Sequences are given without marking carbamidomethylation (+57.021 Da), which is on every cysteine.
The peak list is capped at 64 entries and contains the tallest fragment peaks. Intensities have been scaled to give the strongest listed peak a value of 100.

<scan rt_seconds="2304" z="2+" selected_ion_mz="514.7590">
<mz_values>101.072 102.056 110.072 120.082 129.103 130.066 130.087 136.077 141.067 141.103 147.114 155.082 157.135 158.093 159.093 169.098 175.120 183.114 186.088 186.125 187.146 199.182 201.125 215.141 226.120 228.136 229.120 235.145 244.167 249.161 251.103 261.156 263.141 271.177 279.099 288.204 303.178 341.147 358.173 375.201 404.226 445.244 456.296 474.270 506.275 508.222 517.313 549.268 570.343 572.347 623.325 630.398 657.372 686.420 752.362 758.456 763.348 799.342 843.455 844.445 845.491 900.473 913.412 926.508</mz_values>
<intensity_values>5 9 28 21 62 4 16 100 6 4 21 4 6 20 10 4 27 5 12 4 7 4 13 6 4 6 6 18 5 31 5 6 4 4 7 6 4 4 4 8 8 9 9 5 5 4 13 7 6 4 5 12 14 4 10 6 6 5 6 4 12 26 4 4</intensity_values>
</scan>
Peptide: YIDYVNNK
How sure: 99%
Alternative assignments: nothing close
Modifications: none
Share of listed intensity explained: 38%
Backbone bonds with an ion: 5 of 7
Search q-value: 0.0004
Source protein: F-actin-capping protein subunit alpha (CAP01, Q5A893)
Taxon: Candida albicans
Measured neutral mass: 1027.503 Da
Order not fixed by the main ion series: Y1-I2, D3-Y4
Annotated peaks:
* 129.103 = y1-H2O
* 130.087 = y1-NH3
* 136.077 = imm(Y)
* 147.114 = y1
* 249.161 = a2
* 261.156 = y2
* 358.173 = y3-NH3
* 375.201 = y3
* 474.270 = y4
* 752.362 = y6

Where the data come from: The sample analysed here came from Candida albicans. The study examines how loss of the main mitochondrial RNA-degrading complex (mtEXO) changes the mitochondrial proteome of Candida albicans. Proteins from mitochondria isolated from mutant and control strains were compared by LC-MS/MS. Digestion protease: trypsin. Fragmentation was carried out by HCD, with LTQ Orbitrap Elite as the instrument.